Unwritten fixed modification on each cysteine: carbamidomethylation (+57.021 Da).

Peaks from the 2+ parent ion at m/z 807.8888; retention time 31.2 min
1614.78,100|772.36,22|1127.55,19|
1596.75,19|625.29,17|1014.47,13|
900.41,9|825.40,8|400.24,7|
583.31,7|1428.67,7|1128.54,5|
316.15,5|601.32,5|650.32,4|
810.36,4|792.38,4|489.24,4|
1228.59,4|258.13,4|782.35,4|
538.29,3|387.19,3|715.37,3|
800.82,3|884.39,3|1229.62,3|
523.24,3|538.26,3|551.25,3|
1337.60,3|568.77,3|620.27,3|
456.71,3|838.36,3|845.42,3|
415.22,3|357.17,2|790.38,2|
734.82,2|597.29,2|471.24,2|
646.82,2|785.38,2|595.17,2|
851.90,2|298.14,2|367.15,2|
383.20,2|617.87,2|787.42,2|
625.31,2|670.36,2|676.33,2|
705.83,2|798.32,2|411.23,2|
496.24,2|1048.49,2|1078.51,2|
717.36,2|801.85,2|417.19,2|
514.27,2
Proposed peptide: VSQ[Deamidated]ATLNQFSAEYR (0.99)
Modifications: deamidation on Q3
Molecular formula: C70H107N19O25
Theoretical neutral mass: 1613.7686 Da
Precursor error: -3.4 ppm
Matched intensity: 63%
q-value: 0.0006
Source protein: TonB-dependent receptor (CCNA_00210, A0A0H3C4Q2)
Protein positions: 459-472
Taxon: Caulobacter vibrioides
Measured neutral mass: 1613.763 Da
Residues the ladder does not order: V1-S2, A11-R14
Marked peaks:
1614.78,100 parent|772.36,22 y6|1127.55,19 y9|
1596.75,19 ?|625.29,17 y5|1014.47,13 y8|
900.41,9 y7|825.40,8 b8-H2O|400.24,7 ?|
583.31,7 b6-H2O|1428.67,7 y12|1128.54,5 ?|
316.15,5 b3|601.32,5 b6|650.32,4 y11^2|
810.36,4 ?|792.38,4 ?|489.24,4 ?|
1228.59,4 y10|258.13,4 ?|782.35,4 ?|
538.29,3 ?|387.19,3 b4|715.37,3 b7|
800.82,3 ?|884.39,3 ?|1229.62,3 ?|
523.24,3 ?|538.26,3 y4|551.25,3 ?|
1337.60,3 ?|568.77,3 ?|620.27,3 ?|
456.71,3 ?|838.36,3 ?|845.42,3 ?|
415.22,3 internal Q[Deamidated]ATL|357.17,2 ?|790.38,2 ?|
734.82,2 ?|597.29,2 ?|471.24,2 ?|
646.82,2 ?|785.38,2 ?|595.17,2 ?|
851.90,2 ?|298.14,2 b3-H2O|367.15,2 ?|
383.20,2 ?|617.87,2 ?|787.42,2 ?|
625.31,2 ?|670.36,2 ?|676.33,2 ?|
705.83,2 y12-H2O^2|798.32,2 ?|411.23,2 ?|
496.24,2 ?|1048.49,2 ?|1078.51,2 ?|
717.36,2 ?|801.85,2 ?|417.19,2 ?|
514.27,2 ?

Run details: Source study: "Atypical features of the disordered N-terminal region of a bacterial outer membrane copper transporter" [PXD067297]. Sample: Caulobacter vibrioides NA1000. Experimental condition: strain: NA1000; medium: PYE. The proteins had been digested by trypsin. Data acquired on timsTOF Pro.